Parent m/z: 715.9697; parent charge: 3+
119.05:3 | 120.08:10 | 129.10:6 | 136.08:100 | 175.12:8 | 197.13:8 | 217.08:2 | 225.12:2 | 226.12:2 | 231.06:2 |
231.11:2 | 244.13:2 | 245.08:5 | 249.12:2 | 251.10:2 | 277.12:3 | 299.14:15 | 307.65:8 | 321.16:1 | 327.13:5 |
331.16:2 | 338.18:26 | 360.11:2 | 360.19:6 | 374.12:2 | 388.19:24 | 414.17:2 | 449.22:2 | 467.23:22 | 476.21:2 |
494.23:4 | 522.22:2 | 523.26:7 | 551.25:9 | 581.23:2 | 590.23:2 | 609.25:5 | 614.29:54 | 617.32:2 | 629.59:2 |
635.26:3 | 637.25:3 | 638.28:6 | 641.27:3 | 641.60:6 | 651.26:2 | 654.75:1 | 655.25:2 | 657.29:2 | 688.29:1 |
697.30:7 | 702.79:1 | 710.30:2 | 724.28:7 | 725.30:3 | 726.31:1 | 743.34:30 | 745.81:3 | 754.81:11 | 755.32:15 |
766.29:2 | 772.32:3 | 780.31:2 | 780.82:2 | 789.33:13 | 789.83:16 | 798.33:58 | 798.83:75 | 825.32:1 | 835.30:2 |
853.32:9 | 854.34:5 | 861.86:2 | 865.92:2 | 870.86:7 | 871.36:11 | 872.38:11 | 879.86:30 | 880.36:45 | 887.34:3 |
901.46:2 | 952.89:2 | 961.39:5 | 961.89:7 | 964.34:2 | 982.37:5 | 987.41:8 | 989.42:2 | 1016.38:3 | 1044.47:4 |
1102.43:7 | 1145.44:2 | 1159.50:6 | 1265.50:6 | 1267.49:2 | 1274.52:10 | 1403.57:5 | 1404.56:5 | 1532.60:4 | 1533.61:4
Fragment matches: 136.08 imm Y, 798.83 y12++ isotope, 798.33 y12++, 614.29 y4, 880.36 y13++ isotope, 743.34 y5, 879.86 y13++, 338.18 y2, 388.19 b3, 467.23 y3, 789.83 y12-H2O++ isotope, 299.14 y4-NH3++, 755.32 y11++ isotope, 789.33 y12-H2O++, 872.38 y6, 754.81 y11++, 871.36 y13-NH3++, 120.08 imm F, 1274.52 b10, 551.25 b4, 987.41 y7, 197.13 a2, 175.12 y1, 307.65 y4++, 523.26 a4, 1102.43 y8, 697.30 y10++, 961.89 y14++ isotope, 870.86 y13-H2O++, 641.60 y14+++ isotope, 1265.50 y9, 1159.50 b9, 360.19 a3, 638.28 b5, 1404.56 b11 isotope, 327.13 int YY, 961.39 y14++, 245.08 int DE, 1403.57 b11, 494.23 int YSDK, 1044.47 b8, 1533.61 b12 isotope, 1532.60 b12, 641.27 y14+++, 277.12 int EF, 745.81 y11-H2O++, 374.12 int DEE, 331.16 int SDK, 251.10 int YS, 231.06 int DD, 217.08 int DE-CO, 414.17 int YYS, 225.12 b2, 244.13 int DK, 449.22 y3-H2O, 249.12 int EF-CO, 522.22 int DKYD, 726.31 y5-NH3, 321.16 y2-NH3, 688.29 y10-H2O++
Call: [Gln->pyro-Glu]-QIYYSDKYDDEEFEYR
Match confidence: 99%
Competing matches: none close
PTMs: cyclisation to pyroglutamate on the N-terminus
Formula: C98H128N20O35
Protein match: Cyclin-dependent kinases regulatory subunit 1 (CKS1B, P61024)
Location: 5-20
Neutral mass: 2144.887 Da
Order not fixed by the main ion series: Q1-I2

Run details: The sample was taken from Homo sapiens. Proteolysis: trypsin. Acquired with HCD fragmentation.